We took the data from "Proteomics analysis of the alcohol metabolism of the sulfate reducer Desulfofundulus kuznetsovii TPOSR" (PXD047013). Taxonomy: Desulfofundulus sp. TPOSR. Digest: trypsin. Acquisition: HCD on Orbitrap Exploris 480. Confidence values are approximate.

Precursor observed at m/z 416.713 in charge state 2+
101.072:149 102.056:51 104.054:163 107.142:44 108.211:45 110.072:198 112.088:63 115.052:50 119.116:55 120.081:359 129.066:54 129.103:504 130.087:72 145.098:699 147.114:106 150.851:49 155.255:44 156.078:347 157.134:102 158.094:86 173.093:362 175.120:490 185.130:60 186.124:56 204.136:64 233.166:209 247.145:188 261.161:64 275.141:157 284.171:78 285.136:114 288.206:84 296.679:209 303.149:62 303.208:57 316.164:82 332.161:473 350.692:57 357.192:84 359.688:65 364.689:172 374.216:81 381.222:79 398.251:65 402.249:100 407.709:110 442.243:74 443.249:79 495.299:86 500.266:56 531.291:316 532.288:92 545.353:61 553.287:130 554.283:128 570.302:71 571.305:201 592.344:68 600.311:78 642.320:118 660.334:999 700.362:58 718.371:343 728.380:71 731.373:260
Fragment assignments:
y1 +R 175.120
y2 +L 288.206
y3 +N 402.249
y4 +E 531.291
y5 +E 660.334
y6 +A 731.373
b2 +TA 173.093
y1-NH3 158.094
y5-H2O 642.320
a2 145.098
parent-H2O^2 407.709
imm. E 102.056
imm. R-NH3 112.088
Candidates: {"TAEENLR": "99%"}
Formula: C33H57N11O14 | Monoisotopic mass: 831.4086 Da | Matched intensity: 37% | Cleavages seen: 6 of 6 | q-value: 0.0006 | Neutral mass: 831.411 Da | Order taken from the database: none